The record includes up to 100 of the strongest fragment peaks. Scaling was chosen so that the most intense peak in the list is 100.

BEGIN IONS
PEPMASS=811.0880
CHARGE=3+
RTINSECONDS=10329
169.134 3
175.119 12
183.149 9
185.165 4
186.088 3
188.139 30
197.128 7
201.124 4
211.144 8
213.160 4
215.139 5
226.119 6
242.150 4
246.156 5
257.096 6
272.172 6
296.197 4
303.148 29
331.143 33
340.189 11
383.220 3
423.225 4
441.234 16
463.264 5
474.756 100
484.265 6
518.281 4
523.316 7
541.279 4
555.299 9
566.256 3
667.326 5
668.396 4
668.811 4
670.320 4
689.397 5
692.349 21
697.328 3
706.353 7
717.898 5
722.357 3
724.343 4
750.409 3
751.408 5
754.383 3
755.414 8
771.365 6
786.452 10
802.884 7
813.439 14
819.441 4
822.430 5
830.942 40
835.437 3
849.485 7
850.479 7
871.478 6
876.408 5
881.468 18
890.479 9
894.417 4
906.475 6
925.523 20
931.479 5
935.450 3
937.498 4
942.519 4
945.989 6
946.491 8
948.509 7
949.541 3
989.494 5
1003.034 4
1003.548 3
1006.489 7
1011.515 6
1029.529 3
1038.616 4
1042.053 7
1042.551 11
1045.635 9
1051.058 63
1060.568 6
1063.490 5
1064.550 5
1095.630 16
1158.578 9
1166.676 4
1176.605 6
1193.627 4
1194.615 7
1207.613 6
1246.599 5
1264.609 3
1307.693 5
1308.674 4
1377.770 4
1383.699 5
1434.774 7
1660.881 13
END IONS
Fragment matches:
m/z 175.119: y1 +R
m/z 246.156: y2 +A
m/z 383.220: y3 +H
m/z 484.265: y4 +T
m/z 555.299: y5 +A
m/z 668.396: y6 +L
m/z 755.414: y7 +S
m/z 925.523: y9 +IG
m/z 463.264: y9++
m/z 1038.616: y10 +L
m/z 1095.630: y11 +G
m/z 1166.676: y12 +A
m/z 1377.770: y14 +PN
m/z 689.397: y14++
m/z 1434.774: y15 +G
m/z 717.898: y15++
m/z 1660.881: y17 +PE
m/z 830.942: y17++
m/z 881.468: y18++ +T
m/z 945.989: y19++ +E
m/z 1051.058: y21++ +PI
m/z 754.383: y22+++ +C[Carbamidomethyl]
m/z 331.143: b2 +[Carbamidomethyl]-IC[Carbamidomethyl]
m/z 541.279: b4 +PI
m/z 670.320: b5 +E
m/z 771.365: b6 +T
m/z 822.430: y17-NH3++
m/z 1042.053: y21-H2O++
m/z 1042.551: y21-NH3++
m/z 303.148: a2
m/z 183.149: internal PI-CO
m/z 186.088: internal NA
m/z 201.124: internal SL
m/z 211.144: internal PI
m/z 242.150: internal AGL
m/z 340.189: internal PIE
m/z 441.234: internal PIET
m/z 566.256: internal PEGPNA
m/z 946.491: y19++ iso1
Best match: [Carbamidomethyl]-IC[Carbamidomethyl]PIETPEGPNAGLIGSLATHAR (0.80)

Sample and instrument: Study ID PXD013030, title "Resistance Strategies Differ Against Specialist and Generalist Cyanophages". The sample: organism: Synechococcus; treatment: cyanophage infection. The proteins had been digested by trypsin. Tandem mass spectra were obtained on Q Exactive by means of HCD fragmentation.